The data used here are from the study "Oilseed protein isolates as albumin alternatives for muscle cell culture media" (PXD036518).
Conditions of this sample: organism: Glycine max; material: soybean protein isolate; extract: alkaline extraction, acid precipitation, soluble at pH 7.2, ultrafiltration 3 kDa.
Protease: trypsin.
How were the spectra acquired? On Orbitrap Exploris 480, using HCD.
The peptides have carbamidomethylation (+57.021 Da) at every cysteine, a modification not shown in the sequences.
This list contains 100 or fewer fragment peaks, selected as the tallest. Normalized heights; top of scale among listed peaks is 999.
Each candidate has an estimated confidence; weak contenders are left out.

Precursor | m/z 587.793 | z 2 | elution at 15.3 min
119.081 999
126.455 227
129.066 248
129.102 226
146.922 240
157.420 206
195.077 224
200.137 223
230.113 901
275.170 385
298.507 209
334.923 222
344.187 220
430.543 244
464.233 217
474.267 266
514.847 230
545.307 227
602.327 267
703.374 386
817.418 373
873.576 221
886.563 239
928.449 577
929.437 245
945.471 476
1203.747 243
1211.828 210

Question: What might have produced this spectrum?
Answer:
1. TQQNTGAAQQK - almost certain

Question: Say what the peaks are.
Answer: {"129.066": "int(GA)", "129.102": "y(1)-H2O", "230.113": "b(2)", "275.170": "y(2)", "464.233": "y(9)-H2O(2+)", "474.267": "y(4)", "545.307": "y(5)", "602.327": "y(6)", "703.374": "y(7)", "817.418": "y(8)", "928.449": "y(9)-NH3", "945.471": "y(9)"}

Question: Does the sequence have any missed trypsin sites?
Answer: Count: 0.

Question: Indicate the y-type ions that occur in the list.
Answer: y2, y4, y5, y6, y7, y8 and y9.

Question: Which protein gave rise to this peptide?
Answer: Seed maturation protein PM30 (PM30, Q9XET0, Glycine max), residues 72 to 82.